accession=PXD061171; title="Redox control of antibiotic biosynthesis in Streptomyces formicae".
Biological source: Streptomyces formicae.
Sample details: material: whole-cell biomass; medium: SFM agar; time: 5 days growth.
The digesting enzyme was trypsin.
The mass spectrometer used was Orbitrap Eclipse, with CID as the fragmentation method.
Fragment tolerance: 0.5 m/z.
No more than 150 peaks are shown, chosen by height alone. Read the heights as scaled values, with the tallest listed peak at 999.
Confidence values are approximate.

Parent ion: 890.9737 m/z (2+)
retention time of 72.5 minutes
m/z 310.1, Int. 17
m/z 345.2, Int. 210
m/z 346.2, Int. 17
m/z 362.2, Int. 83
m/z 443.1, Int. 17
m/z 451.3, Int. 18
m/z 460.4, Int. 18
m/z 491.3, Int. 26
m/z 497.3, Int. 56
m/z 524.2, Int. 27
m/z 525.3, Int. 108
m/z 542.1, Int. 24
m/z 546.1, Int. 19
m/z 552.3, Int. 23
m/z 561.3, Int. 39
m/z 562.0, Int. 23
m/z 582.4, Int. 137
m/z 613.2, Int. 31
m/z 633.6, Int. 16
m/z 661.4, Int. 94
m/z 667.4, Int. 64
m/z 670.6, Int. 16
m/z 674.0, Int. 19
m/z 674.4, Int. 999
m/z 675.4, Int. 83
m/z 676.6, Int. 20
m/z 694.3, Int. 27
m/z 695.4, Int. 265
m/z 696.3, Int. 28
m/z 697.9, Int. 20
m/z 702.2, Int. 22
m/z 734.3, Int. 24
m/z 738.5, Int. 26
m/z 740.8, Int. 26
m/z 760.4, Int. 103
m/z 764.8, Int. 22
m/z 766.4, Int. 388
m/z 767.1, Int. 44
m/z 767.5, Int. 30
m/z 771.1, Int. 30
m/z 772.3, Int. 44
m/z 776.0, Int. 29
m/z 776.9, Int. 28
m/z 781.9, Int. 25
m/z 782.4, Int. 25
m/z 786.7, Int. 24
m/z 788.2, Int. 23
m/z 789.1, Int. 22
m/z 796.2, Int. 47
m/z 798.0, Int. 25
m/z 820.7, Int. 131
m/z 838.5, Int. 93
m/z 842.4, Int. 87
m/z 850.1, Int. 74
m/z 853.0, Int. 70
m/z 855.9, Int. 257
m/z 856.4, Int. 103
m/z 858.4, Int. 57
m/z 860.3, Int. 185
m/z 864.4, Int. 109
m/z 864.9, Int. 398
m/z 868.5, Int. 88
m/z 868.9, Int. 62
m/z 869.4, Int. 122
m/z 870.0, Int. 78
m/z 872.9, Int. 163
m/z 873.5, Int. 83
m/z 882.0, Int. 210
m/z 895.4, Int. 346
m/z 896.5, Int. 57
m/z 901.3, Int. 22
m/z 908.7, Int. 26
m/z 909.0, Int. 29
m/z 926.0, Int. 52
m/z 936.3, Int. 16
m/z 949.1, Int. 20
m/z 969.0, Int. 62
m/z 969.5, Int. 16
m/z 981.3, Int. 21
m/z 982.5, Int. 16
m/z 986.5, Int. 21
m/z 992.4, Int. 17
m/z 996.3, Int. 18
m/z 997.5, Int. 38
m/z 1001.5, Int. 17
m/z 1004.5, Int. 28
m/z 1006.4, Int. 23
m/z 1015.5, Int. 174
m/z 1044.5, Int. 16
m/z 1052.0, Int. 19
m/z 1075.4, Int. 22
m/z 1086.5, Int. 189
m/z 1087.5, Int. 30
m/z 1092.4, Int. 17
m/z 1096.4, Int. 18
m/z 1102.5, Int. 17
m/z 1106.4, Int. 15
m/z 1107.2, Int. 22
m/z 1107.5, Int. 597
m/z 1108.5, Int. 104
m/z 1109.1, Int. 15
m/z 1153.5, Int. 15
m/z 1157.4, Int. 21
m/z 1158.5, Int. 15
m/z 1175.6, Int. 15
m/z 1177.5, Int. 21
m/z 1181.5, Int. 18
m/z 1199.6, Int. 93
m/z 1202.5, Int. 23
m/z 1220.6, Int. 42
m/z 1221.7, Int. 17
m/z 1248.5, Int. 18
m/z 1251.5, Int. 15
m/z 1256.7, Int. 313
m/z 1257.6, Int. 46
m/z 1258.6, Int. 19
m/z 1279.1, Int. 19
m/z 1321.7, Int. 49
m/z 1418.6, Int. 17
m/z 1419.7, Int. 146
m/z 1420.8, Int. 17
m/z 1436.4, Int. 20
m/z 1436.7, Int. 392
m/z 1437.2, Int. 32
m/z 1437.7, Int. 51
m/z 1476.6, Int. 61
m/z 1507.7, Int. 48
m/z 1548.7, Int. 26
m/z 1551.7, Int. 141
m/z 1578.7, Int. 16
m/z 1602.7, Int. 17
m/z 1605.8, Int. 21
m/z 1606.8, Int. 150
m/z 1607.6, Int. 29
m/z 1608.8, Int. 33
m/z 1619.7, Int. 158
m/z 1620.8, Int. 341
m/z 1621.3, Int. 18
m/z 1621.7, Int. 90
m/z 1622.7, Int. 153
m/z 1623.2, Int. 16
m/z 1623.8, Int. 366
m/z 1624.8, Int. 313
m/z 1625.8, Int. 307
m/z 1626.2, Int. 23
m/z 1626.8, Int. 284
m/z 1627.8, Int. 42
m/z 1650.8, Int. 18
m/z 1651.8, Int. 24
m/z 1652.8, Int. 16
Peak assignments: y3 = 345.2, b1 = 362.2, a2 = 497.3, b2 = 525.3, y5 = 561.3, b3 = 582.4, a4 = 667.4, y6 = 674.4, y6 13C = 675.4, b4 = 695.4, b4 13C = 696.3, a5 = 738.5, b5 = 766.4, y7-NH3 = 772.3, y8-H2O = 868.5, y8-NH3 = 869.4, precursor-H2O^2+ = 882.0, b6 = 895.4, b6 13C = 896.5, y9-H2O = 997.5, y9 = 1015.5, y10 = 1086.5, y10 13C = 1087.5, b8 = 1107.5, b8 13C = 1108.5, y11 = 1199.6, b9-H2O = 1202.5, b9 = 1220.6, b9 13C = 1221.7, y12 = 1256.7, y12 13C = 1257.6, b10 = 1321.7, y13 = 1419.7, y13 13C = 1420.8, b11 = 1436.7, b12 = 1507.7, b13 = 1606.8, b13 13C = 1607.6
Suggested sequence: (+304.21)-GYGLAEPDLTDAVR
Estimated probability: 99%
Chemical formula: C72[13C]7H126N18[15N]2O26
Theoretical neutral mass: 1779.9328 Da
Bond coverage: 12 of 13
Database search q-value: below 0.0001
From protein: TetR-family transcriptional regulator (KY5_0114c, A0A291Q0N6)
Residues: 133-146
Species: Streptomyces formicae
Residues the ladder does not order: P7-D8